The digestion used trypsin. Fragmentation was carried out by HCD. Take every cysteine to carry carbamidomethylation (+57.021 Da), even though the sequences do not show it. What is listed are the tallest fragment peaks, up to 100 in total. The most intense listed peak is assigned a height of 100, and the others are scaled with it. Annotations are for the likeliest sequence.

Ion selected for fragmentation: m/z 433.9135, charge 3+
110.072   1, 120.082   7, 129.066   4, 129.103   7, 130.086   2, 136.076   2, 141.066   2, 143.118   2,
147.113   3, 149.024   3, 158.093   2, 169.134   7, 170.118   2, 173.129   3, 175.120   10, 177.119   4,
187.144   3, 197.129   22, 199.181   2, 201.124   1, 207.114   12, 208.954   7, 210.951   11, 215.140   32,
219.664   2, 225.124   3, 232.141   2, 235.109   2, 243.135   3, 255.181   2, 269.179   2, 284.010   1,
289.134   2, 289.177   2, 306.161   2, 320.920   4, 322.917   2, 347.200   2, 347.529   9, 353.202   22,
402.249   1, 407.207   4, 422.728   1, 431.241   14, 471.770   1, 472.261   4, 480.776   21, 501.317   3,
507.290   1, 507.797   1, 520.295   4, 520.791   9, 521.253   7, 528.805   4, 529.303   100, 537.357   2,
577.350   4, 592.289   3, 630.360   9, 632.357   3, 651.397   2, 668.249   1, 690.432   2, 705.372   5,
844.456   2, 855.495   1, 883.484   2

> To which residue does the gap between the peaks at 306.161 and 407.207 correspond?
For a gap of 101.046, the match is threonine (T), with residue mass 101.048.

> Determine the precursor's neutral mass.
The neutral mass is 1298.719 Da, from (m/z − 1.00728) × 3.

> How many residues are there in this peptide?
It has 11 residues.

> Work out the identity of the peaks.
175.120 = y1 +R | 306.161 = y2 +M | 407.207 = y3 +T | 521.253 = y4 +N | 592.289 = y5 +A | 705.372 = y6 +L | 431.241 = y7²⁺ +R | 480.776 = y8²⁺ +V | 529.303 = y9²⁺ +P | 353.202 = y9³⁺ | 243.135 = b2 +EL | 158.093 = y1-NH3 | 289.134 = y2-NH3 | 844.456 = y7-NH3 | 422.728 = y7-NH3²⁺ | 471.770 = y8-H2O²⁺ | 472.261 = y8-NH3²⁺ | 520.295 = y9-H2O²⁺ | 520.791 = y9-NH3²⁺ | 225.124 = b2-H2O | 577.350 = b5-H2O | 289.177 = b5-H2O²⁺ | 690.432 = b6-H2O | 215.140 = a2 | 169.134 = int(PV-CO) | 197.129 = int(PV) | 537.357 = int(PVRLA) | 651.397 = int(PVRLAN)

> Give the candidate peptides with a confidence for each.
ELPVRLANTMR (confident, 99%)